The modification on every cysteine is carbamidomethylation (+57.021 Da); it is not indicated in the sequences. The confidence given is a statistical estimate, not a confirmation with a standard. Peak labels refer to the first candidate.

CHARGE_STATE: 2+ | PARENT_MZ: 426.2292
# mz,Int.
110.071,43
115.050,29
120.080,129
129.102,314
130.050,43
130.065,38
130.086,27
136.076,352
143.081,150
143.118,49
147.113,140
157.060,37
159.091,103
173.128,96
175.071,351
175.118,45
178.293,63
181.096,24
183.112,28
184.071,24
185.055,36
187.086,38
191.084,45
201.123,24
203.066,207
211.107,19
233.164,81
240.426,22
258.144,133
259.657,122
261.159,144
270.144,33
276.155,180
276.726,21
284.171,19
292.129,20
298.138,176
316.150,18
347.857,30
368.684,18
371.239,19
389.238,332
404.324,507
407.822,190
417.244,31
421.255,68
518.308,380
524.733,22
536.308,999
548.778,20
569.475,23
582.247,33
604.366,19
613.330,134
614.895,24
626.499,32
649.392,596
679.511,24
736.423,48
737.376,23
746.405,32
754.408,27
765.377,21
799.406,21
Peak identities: 120.080 [immonium F] | 129.102 [y1-H2O] | 130.086 [y1-NH3] | 147.113 [y1] | 173.128 [int. SL-CO] | 175.071 [a2] | 183.112 [int. SL-H2O] | 185.055 [b2-H2O] | 201.123 [int. SL] | 203.066 [b2] | 233.164 [int. LF-CO] | 258.144 [y2-H2O] | 261.159 [int. LF] | 276.155 [y2] | 298.138 [b3-H2O] | 316.150 [b3] | 389.238 [y3] | 536.308 [y4] | 649.392 [y5] | 736.423 [y6]
ID: DSLFLEK
Certainty: confident, 99%
Competing matches: none in contention
Modifications: none | Molecular formula: C39H62N8O13 | Precursor error: +0.2 ppm | Intensity explained: 57% | Cleavages seen: 6 of 6 | Protein match: Isoform 2 of Tyrosine-protein kinase Fyn (Fyn, P39688-2) | Observed mass: 850.444 Da

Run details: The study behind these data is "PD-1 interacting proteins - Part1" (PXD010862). Sampled organism(s): Mus musculus. Sample conditions: material: CD4+ effector T cells; extract: Strep-Tactin affinity purification of PD-1 complexes. Digestion: trypsin. Acquired on Orbitrap Fusion Lumos. Note that fragments of known charge are reported as if singly charged.